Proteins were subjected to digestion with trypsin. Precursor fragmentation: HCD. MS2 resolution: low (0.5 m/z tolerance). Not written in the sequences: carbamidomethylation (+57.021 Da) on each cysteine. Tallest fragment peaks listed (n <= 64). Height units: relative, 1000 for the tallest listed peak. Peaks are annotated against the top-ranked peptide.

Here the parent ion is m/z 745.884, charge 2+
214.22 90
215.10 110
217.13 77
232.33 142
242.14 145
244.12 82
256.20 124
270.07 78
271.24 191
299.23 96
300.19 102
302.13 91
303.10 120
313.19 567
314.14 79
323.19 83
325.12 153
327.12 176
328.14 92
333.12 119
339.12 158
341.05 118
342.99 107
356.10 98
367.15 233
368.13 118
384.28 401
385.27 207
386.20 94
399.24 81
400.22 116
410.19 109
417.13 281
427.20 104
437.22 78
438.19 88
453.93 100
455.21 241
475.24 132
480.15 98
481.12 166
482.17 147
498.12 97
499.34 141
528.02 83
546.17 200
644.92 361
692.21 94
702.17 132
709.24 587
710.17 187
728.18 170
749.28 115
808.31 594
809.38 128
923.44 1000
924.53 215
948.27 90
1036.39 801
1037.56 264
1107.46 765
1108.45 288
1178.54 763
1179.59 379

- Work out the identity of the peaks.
  303.10	y3+
417.13	y4+
546.17	y5+
709.24	y6+
808.31	y7+
923.44	y8+
1036.39	y9+
1107.46	y10+
1178.54	y11+
313.19	b3+
384.28	b4+
455.21	b5+
692.21	y6-NH3+
644.92	y12-H2O++
367.15	b4-NH3+
437.22	b5-H2O+
438.19	b5-NH3+
356.10	a4+
427.20	a5+
710.17	y6+ 13C
809.38	y7+ 13C
924.53	y8+ 13C
1037.56	y9+ 13C
1108.45	y10+ 13C
1179.59	y11+ 13C

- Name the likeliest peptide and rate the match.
  ALQAALDVYENAGR
Certainty: 99%

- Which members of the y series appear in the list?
  y3, y4, y5, y6, y7, y8, y9, y10 and y11.